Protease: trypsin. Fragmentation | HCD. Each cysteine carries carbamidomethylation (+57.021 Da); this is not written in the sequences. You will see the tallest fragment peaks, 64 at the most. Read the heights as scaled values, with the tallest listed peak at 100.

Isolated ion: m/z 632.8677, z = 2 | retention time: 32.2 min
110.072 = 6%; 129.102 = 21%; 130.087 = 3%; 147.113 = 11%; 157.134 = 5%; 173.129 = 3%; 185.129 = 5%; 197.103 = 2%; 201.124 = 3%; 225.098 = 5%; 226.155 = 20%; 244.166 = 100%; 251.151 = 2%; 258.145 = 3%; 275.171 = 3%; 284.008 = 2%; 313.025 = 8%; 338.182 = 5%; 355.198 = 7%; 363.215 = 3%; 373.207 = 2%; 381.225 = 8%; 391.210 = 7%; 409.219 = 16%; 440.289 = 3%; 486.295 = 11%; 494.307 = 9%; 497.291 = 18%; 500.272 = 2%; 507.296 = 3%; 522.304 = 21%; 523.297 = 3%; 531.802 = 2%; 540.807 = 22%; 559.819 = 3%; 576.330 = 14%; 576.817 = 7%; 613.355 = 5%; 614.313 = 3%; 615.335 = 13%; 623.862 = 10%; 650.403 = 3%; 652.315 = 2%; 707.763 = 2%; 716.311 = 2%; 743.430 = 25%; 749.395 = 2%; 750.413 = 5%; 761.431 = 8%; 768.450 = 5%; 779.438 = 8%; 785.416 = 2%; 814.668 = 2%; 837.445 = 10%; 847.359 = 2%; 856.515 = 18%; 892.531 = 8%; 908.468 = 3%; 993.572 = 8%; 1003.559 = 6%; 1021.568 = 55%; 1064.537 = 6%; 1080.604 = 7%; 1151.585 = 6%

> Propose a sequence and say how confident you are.
LASHIKELEPK 99%

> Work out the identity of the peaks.
ion	m/z
immonium H	110.072
y1-H2O	129.102
y1-NH3	130.087
y1	147.113
a2	157.134
b2	185.129
SH-CO internal	197.103
SH internal	225.098
y2-H2O	226.155
y2	244.166
HI internal	251.151
KE internal	258.145
SHI internal	338.182
y3-H2O	355.198
y6-H2O^2	363.215
y3	373.207
a4	381.225
b4-H2O	391.210
b4	409.219
y4	486.295
a5	494.307
y8^2	497.291
KELE internal	500.272
b5	522.304
y9-H2O^2	531.802
y9^2	540.807
b10^2	559.819
y10^2	576.330
y5	615.335
parent-H2O^2	623.862
b6	650.403
y6	743.430
b7-H2O	761.431
b7	779.438
y7	856.515
b8	892.531
y8	993.572
b9-H2O	1003.559
b9	1021.568
y9	1080.604

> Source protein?
Ret finger protein-like 1 (RFPL1, O75677), residues 99 to 109; number of other genes with the same peptide: 1.

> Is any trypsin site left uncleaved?
1 altogether: after K6.

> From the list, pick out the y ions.
y1, y2, y3, y4, y5, y6, y7, y8, y9 and y10.